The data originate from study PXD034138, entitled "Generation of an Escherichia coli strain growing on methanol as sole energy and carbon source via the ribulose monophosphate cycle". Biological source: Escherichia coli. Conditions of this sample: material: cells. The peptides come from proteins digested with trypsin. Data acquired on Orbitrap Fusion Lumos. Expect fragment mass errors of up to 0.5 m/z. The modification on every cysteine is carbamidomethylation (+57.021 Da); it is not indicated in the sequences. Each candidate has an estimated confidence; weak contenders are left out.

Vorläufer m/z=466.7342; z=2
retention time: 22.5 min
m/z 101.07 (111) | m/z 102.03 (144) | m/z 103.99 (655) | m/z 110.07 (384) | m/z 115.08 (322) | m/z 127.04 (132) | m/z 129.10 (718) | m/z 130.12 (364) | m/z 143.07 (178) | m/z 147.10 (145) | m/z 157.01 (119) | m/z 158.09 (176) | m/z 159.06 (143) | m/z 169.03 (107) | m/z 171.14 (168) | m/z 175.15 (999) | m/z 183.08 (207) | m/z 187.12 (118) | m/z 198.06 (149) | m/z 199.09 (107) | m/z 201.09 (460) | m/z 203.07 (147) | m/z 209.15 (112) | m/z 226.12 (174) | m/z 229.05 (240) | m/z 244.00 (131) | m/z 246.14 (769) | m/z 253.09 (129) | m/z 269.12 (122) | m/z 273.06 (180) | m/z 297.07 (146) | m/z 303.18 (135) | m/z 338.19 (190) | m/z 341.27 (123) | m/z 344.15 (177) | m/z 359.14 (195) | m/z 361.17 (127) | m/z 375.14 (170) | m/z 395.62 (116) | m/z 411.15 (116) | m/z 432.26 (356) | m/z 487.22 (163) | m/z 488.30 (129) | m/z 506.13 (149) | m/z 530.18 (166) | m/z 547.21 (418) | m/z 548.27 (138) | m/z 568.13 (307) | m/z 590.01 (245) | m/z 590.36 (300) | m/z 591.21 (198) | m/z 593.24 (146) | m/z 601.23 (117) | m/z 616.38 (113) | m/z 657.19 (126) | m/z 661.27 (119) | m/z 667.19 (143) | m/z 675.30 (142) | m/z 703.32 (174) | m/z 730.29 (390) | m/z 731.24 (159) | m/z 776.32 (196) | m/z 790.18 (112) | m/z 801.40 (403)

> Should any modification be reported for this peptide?
No reportable modification.

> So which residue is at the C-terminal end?
Residue: arginine (R).

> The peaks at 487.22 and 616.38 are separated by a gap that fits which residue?
Spacing 129.16 -> glutamate (E), residue mass 129.04.

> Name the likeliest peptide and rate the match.
MANEQIAR
How sure: very high

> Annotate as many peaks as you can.
y1-H2O at 157.01, y1-NH3 at 158.09, y1 or a2 at 175.15, b2 at 203.07, y2 at 246.14, y3-H2O at 341.27, y3 at 359.14, y4 at 487.22, y5 at 616.38, y6 at 730.29, y6 isotope at 731.24, y7 at 801.40

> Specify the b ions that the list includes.
b2.